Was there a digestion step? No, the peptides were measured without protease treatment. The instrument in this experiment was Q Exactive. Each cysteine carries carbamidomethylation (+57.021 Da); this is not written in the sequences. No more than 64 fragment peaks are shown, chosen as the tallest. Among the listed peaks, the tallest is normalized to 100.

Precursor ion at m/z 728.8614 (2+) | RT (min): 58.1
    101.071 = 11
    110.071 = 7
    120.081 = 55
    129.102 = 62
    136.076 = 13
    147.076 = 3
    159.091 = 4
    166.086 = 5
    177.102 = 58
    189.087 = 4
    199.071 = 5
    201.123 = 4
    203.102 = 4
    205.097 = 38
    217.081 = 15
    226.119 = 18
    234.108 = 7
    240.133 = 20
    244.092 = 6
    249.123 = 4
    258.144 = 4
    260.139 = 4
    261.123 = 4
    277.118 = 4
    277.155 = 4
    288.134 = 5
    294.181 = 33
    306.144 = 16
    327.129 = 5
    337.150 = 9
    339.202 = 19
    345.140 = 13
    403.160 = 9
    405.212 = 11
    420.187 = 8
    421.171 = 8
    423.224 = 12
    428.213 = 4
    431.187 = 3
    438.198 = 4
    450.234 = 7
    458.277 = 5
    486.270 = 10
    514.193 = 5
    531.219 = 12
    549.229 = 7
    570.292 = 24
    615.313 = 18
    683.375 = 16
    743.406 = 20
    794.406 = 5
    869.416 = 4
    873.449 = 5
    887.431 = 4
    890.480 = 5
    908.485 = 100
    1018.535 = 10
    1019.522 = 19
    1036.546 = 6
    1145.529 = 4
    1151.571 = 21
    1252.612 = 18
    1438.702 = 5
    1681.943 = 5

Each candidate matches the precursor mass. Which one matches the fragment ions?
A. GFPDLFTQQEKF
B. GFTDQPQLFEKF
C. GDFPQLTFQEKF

(B)

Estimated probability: 0.99
Peaks accounted for: 101.071 is Imm-Q, 120.081 is Imm-F, 166.086 is y1, 177.102 is a2, 189.087 is internal TD-CO, 199.071 is internal TD-H2O, 205.097 is b2, 217.081 is internal TD, 226.119 is internal QP, 240.133 is internal EK-H2O, 244.092 is internal DQ, 249.123 is internal FT, 258.144 is internal EK, 277.118 is internal FE, 277.155 is y2-NH3, 288.134 is b3-H2O, 294.181 is y2, 306.144 is b3, 327.129 is internal TDQ-H2O, 339.202 is internal PQL, 345.140 is internal TDQ, 403.160 is b4-H2O, 405.212 is y3-H2O, 421.171 is b4, 423.224 is y3, 486.270 is internal PQLF, 531.219 is b5-H2O, 549.229 is b5, 570.292 is y4, 615.313 is internal PQLFE, 683.375 is y5, 743.406 is internal PQLFEK, 794.406 is y6-NH3, 869.416 is b8-H2O, 887.431 is b8, 890.480 is y7-H2O, 908.485 is y7, 1018.535 is y8-H2O, 1019.522 is y8-NH3, 1036.546 is y8, 1145.529 is b10-H2O, 1151.571 is y9, 1252.612 is y10